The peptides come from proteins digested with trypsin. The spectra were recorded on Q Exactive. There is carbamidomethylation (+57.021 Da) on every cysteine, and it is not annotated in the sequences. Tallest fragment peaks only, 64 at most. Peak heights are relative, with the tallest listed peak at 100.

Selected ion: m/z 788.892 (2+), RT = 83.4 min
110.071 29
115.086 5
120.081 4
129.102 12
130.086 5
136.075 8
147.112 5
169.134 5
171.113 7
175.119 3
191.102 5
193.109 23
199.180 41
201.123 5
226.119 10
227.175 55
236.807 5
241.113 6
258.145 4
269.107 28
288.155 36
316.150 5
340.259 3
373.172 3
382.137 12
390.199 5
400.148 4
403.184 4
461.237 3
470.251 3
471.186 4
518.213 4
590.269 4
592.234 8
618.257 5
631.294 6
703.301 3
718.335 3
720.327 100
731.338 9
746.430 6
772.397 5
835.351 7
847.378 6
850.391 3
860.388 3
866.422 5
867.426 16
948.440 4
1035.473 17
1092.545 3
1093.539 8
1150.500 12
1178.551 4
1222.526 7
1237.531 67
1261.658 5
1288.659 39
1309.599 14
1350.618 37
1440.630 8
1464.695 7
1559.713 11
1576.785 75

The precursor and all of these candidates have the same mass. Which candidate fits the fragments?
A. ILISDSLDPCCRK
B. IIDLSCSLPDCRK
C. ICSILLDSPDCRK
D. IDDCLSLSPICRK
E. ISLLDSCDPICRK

Option A.

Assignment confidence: 0.99
Assigned peaks: 129.10 = y(1)-H2O+, 130.09 = y(1)-NH3+, 147.11 = y(1)+, 199.18 = a(2)+, 201.12 = internal-IS, 227.18 = b(2)+, 316.15 = internal-ISD, 340.26 = b(3)+, 403.18 = internal-ISDS, 703.30 = y(5)-NH3+, 720.33 = y(5)+, 835.35 = y(6)+, 948.44 = y(7)+, 1035.47 = y(8)+, 1150.50 = y(9)+, 1237.53 = y(10)+, 1350.62 = y(11)+, 1576.79 = parent+
Likely co-fragmented peptide: HMMAFIEQEANEK (2+), giving 269.11 = b(2)+, 390.20 = y(3)+, 400.15 = b(3)+, 461.24 = y(4)+, 471.19 = b(4)+, 618.26 = b(5)+, 718.34 = y(6)+, 731.34 = b(6)+, 847.38 = y(7)+